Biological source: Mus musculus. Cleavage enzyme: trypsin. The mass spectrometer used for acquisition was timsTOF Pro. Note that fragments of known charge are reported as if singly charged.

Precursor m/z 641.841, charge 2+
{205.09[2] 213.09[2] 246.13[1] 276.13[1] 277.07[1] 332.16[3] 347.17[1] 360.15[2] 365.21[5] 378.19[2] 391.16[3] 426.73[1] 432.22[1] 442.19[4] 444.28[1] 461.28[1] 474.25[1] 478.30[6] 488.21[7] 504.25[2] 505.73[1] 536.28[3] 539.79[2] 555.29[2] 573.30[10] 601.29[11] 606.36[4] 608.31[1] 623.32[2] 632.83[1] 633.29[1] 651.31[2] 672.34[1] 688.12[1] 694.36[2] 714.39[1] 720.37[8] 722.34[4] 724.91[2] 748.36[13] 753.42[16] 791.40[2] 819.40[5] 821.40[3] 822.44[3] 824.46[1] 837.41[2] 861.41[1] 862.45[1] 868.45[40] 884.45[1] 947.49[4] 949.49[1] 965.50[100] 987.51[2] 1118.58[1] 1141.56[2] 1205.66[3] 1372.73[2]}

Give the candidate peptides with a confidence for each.
GFLPN[Deamidated]FQLFAK (secure)

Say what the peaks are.
205.09 b2
213.09 int(PN[Deamidated])
276.13 int(FQ)
360.15 int(PN[Deamidated]F)
391.16 int(N[Deamidated]FQ)
478.30 y4
488.21 int(PN[Deamidated]FQ)
539.79 y9 2+
601.29 int(PN[Deamidated]FQL)
606.36 y5
632.83 p-H2O 2+
748.36 int(PN[Deamidated]FQLF)
753.42 y6
868.45 y7
965.50 y8

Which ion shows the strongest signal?
The ion y8 gives the peak at m/z 965.50; it corresponds to the last 8 residues (PNFQLFAK), charge 1+.

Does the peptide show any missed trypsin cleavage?
Missed sites: 0.

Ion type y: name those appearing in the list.
y4, y5, y6, y7, y8 and y9.